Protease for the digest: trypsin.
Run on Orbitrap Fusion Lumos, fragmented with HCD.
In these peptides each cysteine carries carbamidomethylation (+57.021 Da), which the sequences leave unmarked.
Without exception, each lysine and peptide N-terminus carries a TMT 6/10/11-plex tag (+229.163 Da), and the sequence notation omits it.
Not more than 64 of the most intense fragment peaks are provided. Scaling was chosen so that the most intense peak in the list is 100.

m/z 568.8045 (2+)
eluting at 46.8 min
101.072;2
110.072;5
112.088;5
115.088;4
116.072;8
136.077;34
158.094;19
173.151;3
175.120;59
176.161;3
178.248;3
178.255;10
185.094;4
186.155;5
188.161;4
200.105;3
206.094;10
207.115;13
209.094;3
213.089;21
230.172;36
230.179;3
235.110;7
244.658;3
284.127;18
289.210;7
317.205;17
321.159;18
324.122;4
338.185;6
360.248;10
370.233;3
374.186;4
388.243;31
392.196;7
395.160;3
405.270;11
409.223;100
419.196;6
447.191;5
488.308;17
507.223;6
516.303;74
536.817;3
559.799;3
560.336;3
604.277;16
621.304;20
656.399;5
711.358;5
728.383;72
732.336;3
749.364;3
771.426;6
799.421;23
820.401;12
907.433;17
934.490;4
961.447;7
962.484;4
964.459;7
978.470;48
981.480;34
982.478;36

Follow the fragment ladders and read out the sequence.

Precursor m/z 568.8045, charge 2+, neutral mass 1135.594 Da.

y fragments, read from the C-terminus, starting with one water and one proton (19.018):
y1 175.120: +156.102 = R
y2 338.185: +163.065 = Y
y3 409.223: +71.038 = A
y5 621.304: +212.081 = possibly D + P (order not shown)
y6 749.364: +128.060 = Q
y7 820.401: +71.037 = A
Final y -> MH+: 316.20 = S with the terminal +229.16

Take a proton (1.007) as the start and read the b series from the N-terminus:
b1 317.205: +316.198 = S with the terminal +229.16
b2 388.243: +71.038 = A
b3 516.303: +128.060 = Q
b5 728.383: +212.080 = possibly D + P (order not shown)
b6 799.421: +71.038 = A
b7 962.484: +163.063 = Y
From the final b ion to the full peptide (MH+, water subtracted): 156.11 = R

Result: SAQ(212.080 Da)AYR, incomplete where a mass is shown.

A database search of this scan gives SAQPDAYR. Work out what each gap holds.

212.080 = PD (calculated 212.080)
The peptide's calculated mass is 1135.582 Da.

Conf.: 99%
Labelled peaks: 409.223 (y3), 516.303 (b3), 728.383 (b5), 175.120 (y1), 230.172 (whole tag), 136.077 (Imm-Y), 388.243 (b2), 799.421 (b6), 213.089 (internal-PD), 621.304 (y5), 158.094 (y1-17), 284.127 (internal-PDA), 321.159 (y2-17), 488.308 (a3), 317.205 (b1), 604.277 (y5-17), 207.115 (internal-AY-28), 820.401 (y7), 360.248 (a2), 289.210 (a1), 392.196 (y3-17), 235.110 (internal-AY), 338.185 (y2), 507.223 (y4-17), 771.426 (a6), 447.191 (internal-PDAY), 112.088 (Imm-R-17), 711.358 (b5-17), 934.490 (a7), 962.484 (b7), 185.094 (internal-PD-28), 200.105 (internal-AQ), 749.364 (y6), 732.336 (y6-17), 370.233 (b2-18), 559.799 (parent-18(2+)), 101.072 (Imm-Q)